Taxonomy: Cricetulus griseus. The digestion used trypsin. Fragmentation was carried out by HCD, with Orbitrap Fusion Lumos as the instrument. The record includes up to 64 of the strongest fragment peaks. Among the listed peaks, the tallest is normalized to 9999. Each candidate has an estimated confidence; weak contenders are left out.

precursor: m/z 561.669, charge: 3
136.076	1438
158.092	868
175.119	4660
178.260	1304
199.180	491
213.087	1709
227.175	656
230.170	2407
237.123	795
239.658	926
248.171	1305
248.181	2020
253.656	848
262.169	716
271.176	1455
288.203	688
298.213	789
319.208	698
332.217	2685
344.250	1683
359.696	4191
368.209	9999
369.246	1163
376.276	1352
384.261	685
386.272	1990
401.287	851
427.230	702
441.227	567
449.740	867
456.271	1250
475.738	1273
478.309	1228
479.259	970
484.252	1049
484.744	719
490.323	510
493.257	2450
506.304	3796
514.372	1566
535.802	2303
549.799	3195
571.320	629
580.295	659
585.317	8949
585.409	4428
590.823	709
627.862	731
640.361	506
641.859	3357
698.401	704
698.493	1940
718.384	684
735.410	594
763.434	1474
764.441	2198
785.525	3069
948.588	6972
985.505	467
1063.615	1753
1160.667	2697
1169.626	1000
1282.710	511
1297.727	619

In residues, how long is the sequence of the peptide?
12 residues.

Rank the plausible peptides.
[+229.1629]-RHPDYSIALLLR
Assignment confidence: 99%

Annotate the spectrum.
136.076 is imm Y; 158.092 is y1-NH3; 175.119 is y1; 199.180 is internal LL-CO; 213.087 is internal PD; 227.175 is internal LL; 230.170 is intact tag; 253.656 is b2-NH3++; 262.169 is b2++; 271.176 is y2-NH3; 288.203 is y2; 298.213 is internal IAL; 359.696 is b4-NH3++; 368.209 is b4++; 384.261 is y3-NH3; 386.272 is b1; 401.287 is y3; 441.227 is b5-NH3++; 449.740 is b5++; 484.252 is b6-H2O++; 484.744 is b6-NH3++; 493.257 is b6++; 506.304 is b2-NH3; 514.372 is y4; 549.799 is b7++; 585.317 is b8++; 585.409 is y5; 640.361 is y11-H2O++; 641.859 is b9++; 698.401 is b10++; 698.493 is y6; 718.384 is b4-NH3; 735.410 is b4; 785.525 is y7; 948.588 is y8; 985.505 is b6; 1063.615 is y9; 1160.667 is y10; 1169.626 is b8; 1282.710 is b9; 1297.727 is y11

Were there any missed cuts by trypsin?
Number missed: 1, directly after R1.

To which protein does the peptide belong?
Albumin (Alb, A0A8C2L9J6), residues 361 to 372; it is shared, with other genes numbering 2.

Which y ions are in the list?
y1, y2, y3, y4, y5, y6, y7, y8, y9, y10 and y11.